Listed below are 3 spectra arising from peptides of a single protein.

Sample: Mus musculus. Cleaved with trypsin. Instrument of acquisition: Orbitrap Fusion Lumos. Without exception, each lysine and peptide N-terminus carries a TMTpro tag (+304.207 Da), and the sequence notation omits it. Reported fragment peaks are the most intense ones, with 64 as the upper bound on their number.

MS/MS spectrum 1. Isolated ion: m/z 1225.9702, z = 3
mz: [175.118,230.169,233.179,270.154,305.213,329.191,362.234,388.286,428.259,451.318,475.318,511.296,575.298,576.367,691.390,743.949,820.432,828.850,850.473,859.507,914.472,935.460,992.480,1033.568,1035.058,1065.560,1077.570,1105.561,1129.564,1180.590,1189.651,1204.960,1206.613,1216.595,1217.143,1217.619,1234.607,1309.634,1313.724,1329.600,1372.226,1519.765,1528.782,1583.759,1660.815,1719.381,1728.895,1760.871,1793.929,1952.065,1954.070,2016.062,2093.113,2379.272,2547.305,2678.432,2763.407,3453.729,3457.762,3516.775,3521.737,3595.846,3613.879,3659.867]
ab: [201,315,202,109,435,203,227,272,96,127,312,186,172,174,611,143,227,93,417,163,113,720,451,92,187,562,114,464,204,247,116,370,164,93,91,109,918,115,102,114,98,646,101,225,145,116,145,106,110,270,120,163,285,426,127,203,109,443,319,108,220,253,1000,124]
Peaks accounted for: 175.118 y1 +R, 329.191 y3 +GP, 428.259 y4 +V, 575.298 y5 +M[Oxidation], 914.472 y8 +PLE, 1129.564 y10 +SQ, 1583.759 y14, 2016.062 y15 +K, 362.234 b1 +G, 475.318 b2 +L, 576.367 b3 +T, 691.390 b4 +D, 820.432 b5 +E, 935.460 b6 +D, 992.480 b7 +G, 1105.561 b8 +L, 1234.607 b9 +E, 1660.815 b13, 2093.113 b14 +K, 2547.305 b18, 511.296 y5-CH4SO, 850.473 y8-CH4SO, 1065.560 y10-CH4SO, 1180.590 y11-CH4SO, 1309.634 y12-CH4SO, 1519.765 y14-CH4SO, 1952.065 y15-CH4SO, 1216.595 b9-H2O, 1077.570 a8, 1206.613 a9, 305.213 tag ion
First choice: GLTDEDGLEPTIDKPLEDSQPLEM[Oxidation]VGPR
Match probability: 99%
Close rivals: n/a

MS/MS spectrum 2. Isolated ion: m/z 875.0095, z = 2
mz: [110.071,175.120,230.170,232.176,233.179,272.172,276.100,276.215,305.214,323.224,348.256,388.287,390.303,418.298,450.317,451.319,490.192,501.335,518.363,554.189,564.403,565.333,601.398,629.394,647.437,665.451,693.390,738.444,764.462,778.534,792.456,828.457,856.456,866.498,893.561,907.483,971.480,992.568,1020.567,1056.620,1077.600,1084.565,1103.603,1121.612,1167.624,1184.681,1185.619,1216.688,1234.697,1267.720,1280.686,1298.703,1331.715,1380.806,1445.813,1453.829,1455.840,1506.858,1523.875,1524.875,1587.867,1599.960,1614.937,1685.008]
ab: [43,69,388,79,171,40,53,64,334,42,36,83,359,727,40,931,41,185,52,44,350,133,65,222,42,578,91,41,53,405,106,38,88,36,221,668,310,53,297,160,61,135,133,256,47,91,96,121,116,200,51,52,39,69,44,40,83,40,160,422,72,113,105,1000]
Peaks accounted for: 451.319 y1 +K, 564.403 y2 +I, 665.451 y3 +T, 778.534 y4 +I, 893.561 y5 +D, 1056.620 y6 +Y, 1184.681 y7 +Q, 1331.715 y8 +M[Oxidation], 418.298 b1 +L, 565.333 b2 +M[Oxidation], 693.390 b3 +Q, 856.456 b4 +Y, 971.480 b5 +D, 1084.565 b6 +I, 1185.619 b7 +T, 1298.703 b8 +I, 647.437 y3-H2O, 1267.720 y8-CH4SO, 501.335 b2-CH4SO, 629.394 b3-CH4SO, 792.456 b4-CH4SO, 907.483 b5-CH4SO, 1020.567 b6-CH4SO, 1121.612 b7-CH4SO, 1234.697 b8-CH4SO, 1280.686 b8-H2O, 390.303 a1, 828.457 a4, 866.498 precursor-NH3 2+, 276.100 int. M[Oxidation]Q, 554.189 int. M[Oxidation]QYD, 305.214 tag ion
First choice: LM[Oxidation]QYDITIK
Match probability: 99%
Close rivals: n/a

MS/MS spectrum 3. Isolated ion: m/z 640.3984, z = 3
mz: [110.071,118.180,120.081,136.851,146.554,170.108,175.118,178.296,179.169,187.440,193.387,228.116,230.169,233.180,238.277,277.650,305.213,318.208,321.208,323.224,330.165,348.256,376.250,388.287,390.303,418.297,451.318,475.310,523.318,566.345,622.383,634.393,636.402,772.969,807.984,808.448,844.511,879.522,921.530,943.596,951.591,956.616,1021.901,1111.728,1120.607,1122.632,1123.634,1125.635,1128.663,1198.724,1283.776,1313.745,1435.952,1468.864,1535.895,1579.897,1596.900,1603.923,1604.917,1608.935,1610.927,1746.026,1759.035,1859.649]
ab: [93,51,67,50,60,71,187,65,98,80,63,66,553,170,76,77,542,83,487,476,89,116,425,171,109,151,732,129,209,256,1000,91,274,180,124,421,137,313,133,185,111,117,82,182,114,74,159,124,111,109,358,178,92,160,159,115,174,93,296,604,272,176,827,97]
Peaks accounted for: 451.318 y1 +K, 566.345 y2 +D, 1111.728 y4 +IK, 1283.776 y6 +GD, 376.250 b1 +A, 523.318 b2 +F, 636.402 b3 +I, 808.448 b5 +GD, 921.530 b6 +I, 1468.864 b8 +KD, 348.256 a1, 634.393 precursor-H2O 3+, 120.081 imm(F), 305.213 tag ion
First choice: AFIGDIKDK
Match probability: 99%
Close rivals: n/a

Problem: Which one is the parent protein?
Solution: Inter-alpha-trypsin inhibitor heavy chain H1 (Itih1, Q61702).

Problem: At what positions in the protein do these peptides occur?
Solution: AFIGDIKDK (105-113), LMQYDITIK (169-177), GLTDEDGLEPTIDKPLEDSQPLEMVGPR (610-637).

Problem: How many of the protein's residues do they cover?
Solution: Covered residues: 46/907 (5%).